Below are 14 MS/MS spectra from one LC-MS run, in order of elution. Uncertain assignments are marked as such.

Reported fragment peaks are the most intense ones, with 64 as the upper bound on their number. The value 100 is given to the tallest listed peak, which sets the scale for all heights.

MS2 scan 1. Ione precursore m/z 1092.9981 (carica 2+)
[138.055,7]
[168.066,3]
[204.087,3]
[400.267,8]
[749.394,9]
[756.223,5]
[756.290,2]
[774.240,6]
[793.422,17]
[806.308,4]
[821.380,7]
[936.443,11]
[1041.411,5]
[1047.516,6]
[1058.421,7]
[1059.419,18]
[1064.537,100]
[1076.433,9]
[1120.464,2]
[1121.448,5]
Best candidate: none found
Precursor neutral mass: 2183.982 Da

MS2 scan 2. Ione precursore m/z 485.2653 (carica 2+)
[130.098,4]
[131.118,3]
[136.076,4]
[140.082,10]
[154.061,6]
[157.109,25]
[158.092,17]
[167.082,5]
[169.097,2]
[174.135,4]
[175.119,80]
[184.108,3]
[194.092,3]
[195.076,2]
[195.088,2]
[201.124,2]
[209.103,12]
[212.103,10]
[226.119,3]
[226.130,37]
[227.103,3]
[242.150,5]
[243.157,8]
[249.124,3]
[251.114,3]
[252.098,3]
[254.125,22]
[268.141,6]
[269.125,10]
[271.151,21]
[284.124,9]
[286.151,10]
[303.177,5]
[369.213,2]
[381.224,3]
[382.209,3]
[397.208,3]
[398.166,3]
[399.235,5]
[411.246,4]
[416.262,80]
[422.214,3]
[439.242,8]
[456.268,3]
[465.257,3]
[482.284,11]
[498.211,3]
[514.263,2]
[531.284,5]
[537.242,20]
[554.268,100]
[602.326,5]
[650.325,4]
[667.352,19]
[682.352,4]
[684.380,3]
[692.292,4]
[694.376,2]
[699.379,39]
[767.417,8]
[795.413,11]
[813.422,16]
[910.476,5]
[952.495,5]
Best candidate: RNPADLQR [99%]
Precursor neutral mass: 968.516 Da
Explained peaks: 175.119 -> y1+ | 303.177 -> y2+ | 416.262 -> y3+ | 531.284 -> y4+ | 602.326 -> y5+ | 699.379 -> y6+ | 813.422 -> y7+ | 271.151 -> b2+ | 439.242 -> b4+ | 554.268 -> b5+ | 667.352 -> b6+ | 795.413 -> b7+ | 157.109 -> y1-H2O+ | 158.092 -> y1-NH3+ | 286.151 -> y2-NH3+ | 399.235 -> y3-NH3+ | 514.263 -> y4-NH3+ | 682.352 -> y6-NH3+ | 254.125 -> b2-NH3+ | 422.214 -> b4-NH3+ | 537.242 -> b5-NH3+ | 269.125 -> b5-NH3++ | 650.325 -> b6-NH3+ | 243.157 -> a2+ | 411.246 -> a4+ | 767.417 -> a7+ | 169.097 -> internal PA | 184.108 -> internal NP-CO | 212.103 -> internal NP | 242.150 -> internal LQ | 284.124 -> internal PAD | 397.208 -> internal PADL | 398.166 -> internal NPAD

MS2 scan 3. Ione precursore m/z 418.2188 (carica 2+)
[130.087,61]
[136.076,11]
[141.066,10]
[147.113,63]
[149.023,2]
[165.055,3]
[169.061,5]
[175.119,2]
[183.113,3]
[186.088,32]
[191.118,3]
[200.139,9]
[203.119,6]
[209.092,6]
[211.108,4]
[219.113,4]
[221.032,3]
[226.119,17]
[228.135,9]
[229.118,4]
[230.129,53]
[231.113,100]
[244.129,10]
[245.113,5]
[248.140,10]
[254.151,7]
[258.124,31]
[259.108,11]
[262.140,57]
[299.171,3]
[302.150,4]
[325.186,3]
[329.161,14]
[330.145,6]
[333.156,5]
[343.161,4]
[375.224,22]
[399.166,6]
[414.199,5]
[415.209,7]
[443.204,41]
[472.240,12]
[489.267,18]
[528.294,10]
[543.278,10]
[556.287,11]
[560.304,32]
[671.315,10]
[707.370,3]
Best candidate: QFANLDK [99%]
Precursor neutral mass: 834.423 Da
Explained peaks: 147.113 -> y1+ | 262.140 -> y2+ | 375.224 -> y3+ | 489.267 -> y4+ | 560.304 -> y5+ | 707.370 -> y6+ | 130.087 -> y1-NH3+ | 244.129 -> y2-H2O+ | 245.113 -> y2-NH3+ | 472.240 -> y4-NH3+ | 543.278 -> y5-NH3+ | 258.124 -> b2-H2O+ | 259.108 -> b2-NH3+ | 329.161 -> b3-H2O+ | 330.145 -> b3-NH3+ | 443.204 -> b4-H2O+ | 556.287 -> b5-H2O+ | 671.315 -> b6-H2O+ | 248.140 -> a2+ | 186.088 -> internal AN | 191.118 -> internal FA-CO | 200.139 -> internal NL-CO | 219.113 -> internal FA | 228.135 -> internal NL | 229.118 -> internal LD | 299.171 -> internal ANL | 333.156 -> internal FAN | 343.161 -> internal NLD | 414.199 -> internal ANLD

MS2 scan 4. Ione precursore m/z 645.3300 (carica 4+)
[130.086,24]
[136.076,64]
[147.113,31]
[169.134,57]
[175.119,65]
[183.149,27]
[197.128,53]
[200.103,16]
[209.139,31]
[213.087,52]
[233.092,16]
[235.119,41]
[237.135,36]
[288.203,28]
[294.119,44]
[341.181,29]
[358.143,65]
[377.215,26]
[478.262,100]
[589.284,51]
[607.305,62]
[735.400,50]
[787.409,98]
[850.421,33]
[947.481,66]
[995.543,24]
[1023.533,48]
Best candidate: not identified
Precursor neutral mass: 2577.291 Da

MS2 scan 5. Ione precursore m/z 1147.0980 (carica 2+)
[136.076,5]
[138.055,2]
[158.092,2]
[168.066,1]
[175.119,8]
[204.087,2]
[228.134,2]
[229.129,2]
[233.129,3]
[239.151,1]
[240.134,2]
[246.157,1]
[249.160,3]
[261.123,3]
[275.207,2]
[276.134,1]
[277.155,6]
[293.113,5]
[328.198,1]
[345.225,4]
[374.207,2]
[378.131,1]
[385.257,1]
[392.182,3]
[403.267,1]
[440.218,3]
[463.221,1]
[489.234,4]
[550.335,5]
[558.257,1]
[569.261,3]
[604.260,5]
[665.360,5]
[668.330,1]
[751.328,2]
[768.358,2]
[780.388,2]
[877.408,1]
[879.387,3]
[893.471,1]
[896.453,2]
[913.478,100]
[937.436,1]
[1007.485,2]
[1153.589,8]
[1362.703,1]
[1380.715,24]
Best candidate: unknown
Precursor neutral mass: 2292.181 Da

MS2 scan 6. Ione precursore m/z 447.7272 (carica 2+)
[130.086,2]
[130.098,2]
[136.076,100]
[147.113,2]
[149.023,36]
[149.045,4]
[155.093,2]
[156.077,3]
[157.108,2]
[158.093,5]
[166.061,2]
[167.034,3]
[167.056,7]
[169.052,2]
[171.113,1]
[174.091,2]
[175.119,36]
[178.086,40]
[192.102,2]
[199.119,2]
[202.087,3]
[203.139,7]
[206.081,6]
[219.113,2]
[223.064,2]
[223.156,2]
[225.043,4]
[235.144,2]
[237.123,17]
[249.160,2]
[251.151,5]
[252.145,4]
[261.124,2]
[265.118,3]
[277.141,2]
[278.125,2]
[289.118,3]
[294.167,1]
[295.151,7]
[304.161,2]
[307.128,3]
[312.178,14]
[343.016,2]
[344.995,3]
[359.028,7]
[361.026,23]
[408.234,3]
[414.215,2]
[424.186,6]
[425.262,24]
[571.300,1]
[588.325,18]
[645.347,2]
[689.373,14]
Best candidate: no peptide assigned
Precursor neutral mass: 893.440 Da

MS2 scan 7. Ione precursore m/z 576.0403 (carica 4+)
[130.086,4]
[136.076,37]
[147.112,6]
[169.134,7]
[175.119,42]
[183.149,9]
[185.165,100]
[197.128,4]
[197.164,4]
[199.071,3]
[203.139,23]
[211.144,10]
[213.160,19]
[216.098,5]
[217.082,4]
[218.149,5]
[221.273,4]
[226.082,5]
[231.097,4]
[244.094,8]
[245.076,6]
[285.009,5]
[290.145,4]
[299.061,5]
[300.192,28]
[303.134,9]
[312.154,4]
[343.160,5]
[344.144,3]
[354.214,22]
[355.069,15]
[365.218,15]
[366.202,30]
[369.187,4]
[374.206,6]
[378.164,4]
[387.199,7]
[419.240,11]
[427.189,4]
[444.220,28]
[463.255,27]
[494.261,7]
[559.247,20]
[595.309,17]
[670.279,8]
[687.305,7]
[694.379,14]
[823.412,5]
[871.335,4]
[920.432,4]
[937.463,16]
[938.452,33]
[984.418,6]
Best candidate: no reliable match
Precursor neutral mass: 2300.132 Da

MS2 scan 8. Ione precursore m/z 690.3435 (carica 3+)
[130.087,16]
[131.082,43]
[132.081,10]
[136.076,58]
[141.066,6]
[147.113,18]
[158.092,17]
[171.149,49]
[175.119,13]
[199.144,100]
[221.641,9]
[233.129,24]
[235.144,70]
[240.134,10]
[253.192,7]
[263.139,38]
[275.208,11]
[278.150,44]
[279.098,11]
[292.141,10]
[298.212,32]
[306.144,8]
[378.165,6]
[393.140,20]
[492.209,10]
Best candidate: no confident match
Precursor neutral mass: 2068.009 Da

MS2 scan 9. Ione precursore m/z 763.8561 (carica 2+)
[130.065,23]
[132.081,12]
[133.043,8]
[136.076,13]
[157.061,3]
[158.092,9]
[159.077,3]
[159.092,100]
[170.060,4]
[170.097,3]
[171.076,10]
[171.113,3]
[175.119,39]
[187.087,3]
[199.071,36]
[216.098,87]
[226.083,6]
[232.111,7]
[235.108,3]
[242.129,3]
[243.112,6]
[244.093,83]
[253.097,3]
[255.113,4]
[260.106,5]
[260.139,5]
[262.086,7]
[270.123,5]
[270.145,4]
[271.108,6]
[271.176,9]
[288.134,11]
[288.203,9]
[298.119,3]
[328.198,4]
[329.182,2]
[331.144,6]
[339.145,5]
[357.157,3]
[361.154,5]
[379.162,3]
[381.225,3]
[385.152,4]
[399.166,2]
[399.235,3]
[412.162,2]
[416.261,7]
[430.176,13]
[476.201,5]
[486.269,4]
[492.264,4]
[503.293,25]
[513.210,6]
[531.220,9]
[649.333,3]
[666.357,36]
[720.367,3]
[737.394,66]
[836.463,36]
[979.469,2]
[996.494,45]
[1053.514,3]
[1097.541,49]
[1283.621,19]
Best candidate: no confident match
Precursor neutral mass: 1525.698 Da

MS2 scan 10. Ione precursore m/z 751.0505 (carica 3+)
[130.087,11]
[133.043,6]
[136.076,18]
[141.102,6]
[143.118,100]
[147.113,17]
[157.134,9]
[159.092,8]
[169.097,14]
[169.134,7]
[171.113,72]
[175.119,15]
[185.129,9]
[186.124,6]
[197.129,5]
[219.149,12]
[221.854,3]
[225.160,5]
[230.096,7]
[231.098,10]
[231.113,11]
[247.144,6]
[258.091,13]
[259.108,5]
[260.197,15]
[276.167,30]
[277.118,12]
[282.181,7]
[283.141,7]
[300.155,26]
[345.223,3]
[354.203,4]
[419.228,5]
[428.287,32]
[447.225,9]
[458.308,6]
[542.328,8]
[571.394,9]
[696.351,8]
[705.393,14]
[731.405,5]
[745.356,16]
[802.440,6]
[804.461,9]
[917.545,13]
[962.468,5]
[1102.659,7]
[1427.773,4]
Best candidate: not identified
Precursor neutral mass: 2250.130 Da

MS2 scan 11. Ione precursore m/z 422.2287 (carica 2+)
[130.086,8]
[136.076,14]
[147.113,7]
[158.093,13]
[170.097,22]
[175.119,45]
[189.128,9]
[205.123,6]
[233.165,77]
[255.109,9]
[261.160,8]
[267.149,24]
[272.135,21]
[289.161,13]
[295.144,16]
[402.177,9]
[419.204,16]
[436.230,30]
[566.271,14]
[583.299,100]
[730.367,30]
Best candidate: no reliable match
Precursor neutral mass: 842.443 Da

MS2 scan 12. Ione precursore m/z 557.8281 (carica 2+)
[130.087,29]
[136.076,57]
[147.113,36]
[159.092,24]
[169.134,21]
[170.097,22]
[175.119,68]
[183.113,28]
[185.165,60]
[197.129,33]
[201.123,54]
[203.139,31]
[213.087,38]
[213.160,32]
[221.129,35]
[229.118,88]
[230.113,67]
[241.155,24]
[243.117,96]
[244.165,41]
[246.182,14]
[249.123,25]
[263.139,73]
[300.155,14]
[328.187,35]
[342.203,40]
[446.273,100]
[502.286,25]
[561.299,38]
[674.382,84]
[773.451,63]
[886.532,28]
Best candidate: IDIVIDALSR [98%]
Precursor neutral mass: 1113.642 Da
Explained peaks: 175.119 -> y1+ | 446.273 -> y4+ | 561.299 -> y5+ | 674.382 -> y6+ | 773.451 -> y7+ | 886.532 -> y8+ | 229.118 -> b2+ | 342.203 -> b3+ | 201.123 -> a2+ | 300.155 -> internal IDA | 328.187 -> internal DIV

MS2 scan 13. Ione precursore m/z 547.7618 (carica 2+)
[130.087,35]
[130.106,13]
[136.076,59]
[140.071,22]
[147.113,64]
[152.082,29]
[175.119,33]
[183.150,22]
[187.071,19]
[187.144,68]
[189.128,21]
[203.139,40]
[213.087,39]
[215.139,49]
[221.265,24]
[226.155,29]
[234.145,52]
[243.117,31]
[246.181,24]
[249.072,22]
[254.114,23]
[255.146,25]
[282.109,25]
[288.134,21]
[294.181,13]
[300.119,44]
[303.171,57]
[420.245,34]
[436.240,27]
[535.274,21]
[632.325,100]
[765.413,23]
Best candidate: (pyro)-QGFFPDSVSK [99%]
Precursor neutral mass: 1093.509 Da
Explained peaks: 147.113 -> y1+ | 234.145 -> y2+ | 420.245 -> y4+ | 535.274 -> y5+ | 632.325 -> y6+ | 130.087 -> y1-NH3+ | 288.134 -> a3+ | 282.109 -> internal PDS-H2O | 300.119 -> internal PDS

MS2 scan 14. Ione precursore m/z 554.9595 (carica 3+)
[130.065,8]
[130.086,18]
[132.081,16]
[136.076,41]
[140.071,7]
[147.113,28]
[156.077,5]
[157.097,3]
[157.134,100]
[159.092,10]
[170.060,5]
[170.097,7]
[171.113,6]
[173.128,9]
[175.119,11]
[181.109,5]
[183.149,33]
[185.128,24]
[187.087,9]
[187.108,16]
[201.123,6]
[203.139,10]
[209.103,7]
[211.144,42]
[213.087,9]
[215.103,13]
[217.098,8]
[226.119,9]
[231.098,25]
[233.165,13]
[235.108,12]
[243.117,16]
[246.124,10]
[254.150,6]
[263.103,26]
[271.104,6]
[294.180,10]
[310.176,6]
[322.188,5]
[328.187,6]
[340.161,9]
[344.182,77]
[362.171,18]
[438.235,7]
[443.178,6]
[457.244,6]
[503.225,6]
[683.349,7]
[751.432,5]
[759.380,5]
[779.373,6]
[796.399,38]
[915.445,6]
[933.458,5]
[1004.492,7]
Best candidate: ALFDVLAHPQNYFK [98%]
Precursor neutral mass: 1661.857 Da
Explained peaks: 147.113 -> y1+ | 294.180 -> y2+ | 457.244 -> y3+ | 796.399 -> y6+ | 933.458 -> y7+ | 1004.492 -> y8+ | 185.128 -> b2+ | 130.086 -> y1-NH3+ | 779.373 -> y6-NH3+ | 157.134 -> a2+ | 322.188 -> internal LAH | 328.187 -> internal DVL | 340.161 -> internal PQN | 362.171 -> internal FDV | 503.225 -> internal PQNY | 136.076 -> Imm-Y

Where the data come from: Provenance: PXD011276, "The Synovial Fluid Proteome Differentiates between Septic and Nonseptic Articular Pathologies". Species of origin: Equus caballus. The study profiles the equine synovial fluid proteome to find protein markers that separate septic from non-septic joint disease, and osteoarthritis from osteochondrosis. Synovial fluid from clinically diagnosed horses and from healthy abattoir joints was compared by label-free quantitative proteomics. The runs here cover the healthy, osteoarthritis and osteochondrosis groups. Sample details: material: synovial fluid; health: osteochondrosis; extract: ProteoMiner low-abundance protein enrichment, on-bead tryptic digest. Protease: trypsin. Analysis was carried out on Q Exactive.